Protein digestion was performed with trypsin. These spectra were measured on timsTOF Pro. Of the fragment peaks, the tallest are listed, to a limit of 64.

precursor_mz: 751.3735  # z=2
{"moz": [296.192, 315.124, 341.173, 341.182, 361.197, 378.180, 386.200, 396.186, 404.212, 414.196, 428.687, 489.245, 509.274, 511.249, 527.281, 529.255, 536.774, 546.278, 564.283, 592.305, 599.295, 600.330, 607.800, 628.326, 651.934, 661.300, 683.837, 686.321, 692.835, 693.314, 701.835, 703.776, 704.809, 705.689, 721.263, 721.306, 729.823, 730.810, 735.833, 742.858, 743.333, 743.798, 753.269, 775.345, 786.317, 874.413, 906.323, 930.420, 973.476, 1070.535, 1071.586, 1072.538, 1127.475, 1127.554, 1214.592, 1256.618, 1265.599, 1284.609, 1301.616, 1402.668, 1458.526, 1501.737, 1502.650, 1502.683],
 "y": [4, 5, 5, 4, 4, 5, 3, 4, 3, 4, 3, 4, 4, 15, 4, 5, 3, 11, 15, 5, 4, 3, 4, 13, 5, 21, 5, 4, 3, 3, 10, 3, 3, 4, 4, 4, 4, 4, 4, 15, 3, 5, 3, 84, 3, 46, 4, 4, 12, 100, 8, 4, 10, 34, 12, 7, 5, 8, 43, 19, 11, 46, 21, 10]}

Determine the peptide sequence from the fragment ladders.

The precursor ion (m/z 751.3735, charge 2+) has a neutral mass of 1500.732 Da.

y series, C-terminal residue first, counted from water plus a proton (19.018):
y2 361.197: +342.179 = a gap that fits R + W (order open)
y4 546.278: +185.081 = a gap that fits A + N, or G + Q (order open)
y5 661.300: +115.022 = D
y6 775.345: +114.045 = N
y7 874.413: +99.068 = V
y8 973.476: +99.063 = V
y9 1070.535: +97.059 = P
y10 1127.554: +57.019 = G
y11 1214.592: +87.038 = S
y12 1301.616: +87.024 = S
y13 1402.668: +101.052 = T
From the final y ion to the full peptide (MH+): 99.07 = V

b series (read from the N-terminus; start 1.007, a proton):
b 529.255: +528.248 = a stretch that the mass alone does not identify
b 628.326: +99.071 = V

These singly charged ions give only part of the sequence: VTSSGPVVND<gap 185.081><gap 342.179>.

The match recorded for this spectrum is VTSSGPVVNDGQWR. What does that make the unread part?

GQ accounts for the 185.081 gap (calc. 185.080).
WR accounts for the 342.179 gap (calc. 342.180).
Calculated mass 1500.732 Da; observed 1500.732 Da.

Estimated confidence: 99%
Assignments: 341.18 = internal SGPV, 361.20 = y2, 414.20 = b5-H2O, 511.25 = b6-H2O, 529.26 = b6, 546.28 = y4, 564.28 = y10²⁺, 600.33 = a7, 607.80 = y11²⁺, 628.33 = b7, 661.30 = y5, 692.84 = y13-H2O²⁺, 693.31 = y13-NH3²⁺, 701.84 = y13²⁺, 742.86 = prec-NH3²⁺, 775.35 = y6, 874.41 = y7, 973.48 = y8, 1070.54 = y9, 1127.55 = y10, 1214.59 = y11, 1301.62 = y12, 1402.67 = y13, 1501.74 = prec